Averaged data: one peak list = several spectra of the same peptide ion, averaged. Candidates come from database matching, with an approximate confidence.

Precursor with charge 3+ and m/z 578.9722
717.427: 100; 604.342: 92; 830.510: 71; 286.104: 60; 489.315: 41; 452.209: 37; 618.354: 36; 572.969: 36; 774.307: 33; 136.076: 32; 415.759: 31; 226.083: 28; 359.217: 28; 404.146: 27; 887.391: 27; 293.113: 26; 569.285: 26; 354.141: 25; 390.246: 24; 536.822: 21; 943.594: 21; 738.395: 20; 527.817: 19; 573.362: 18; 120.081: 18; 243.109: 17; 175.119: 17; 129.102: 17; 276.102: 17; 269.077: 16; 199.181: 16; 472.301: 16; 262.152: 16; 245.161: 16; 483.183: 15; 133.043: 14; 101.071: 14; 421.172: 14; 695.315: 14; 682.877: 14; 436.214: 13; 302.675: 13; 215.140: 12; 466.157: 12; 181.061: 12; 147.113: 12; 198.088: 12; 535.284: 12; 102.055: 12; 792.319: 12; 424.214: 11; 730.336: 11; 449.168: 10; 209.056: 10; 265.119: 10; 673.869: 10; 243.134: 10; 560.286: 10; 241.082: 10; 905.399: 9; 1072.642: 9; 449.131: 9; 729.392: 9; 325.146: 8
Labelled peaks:
101.071  a1+
102.055  Imm-E
136.076  Imm-Y
175.119  y1+
215.140  internal EI-CO
226.083  b2-NH3+
243.109  b2+
243.134  internal EI
245.161  y4++
262.152  y2+
265.119  internal EY-CO
293.113  internal EY
302.675  y5++
354.141  b3-NH3+
359.217  y6++
390.246  y3+
415.759  y7++
421.172  internal QEY
472.301  y8++
483.183  b4-NH3+
489.315  y4+
527.817  y9-H2O++
536.822  y9++
572.969  p-H2O+++
604.342  y5+
618.354  y10++
673.869  y11-H2O++
682.877  y11++
717.427  y6+
738.395  y12-NH3++
774.307  b6-H2O+
792.319  b6+
830.510  y7+
887.391  b7-H2O+
905.399  b7+
943.594  y8+
1072.642  y9+
Putative peptide: QNQEYEILLDVKSR
Conf.: confident
Formula: C75H123N21O26; Theoretical neutral mass: 1733.8948 Da; Bond coverage: 12 of 13; Stretches of unproven order: Q1-N2

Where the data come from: Species: Homo sapiens. Precursors were fragmented using HCD.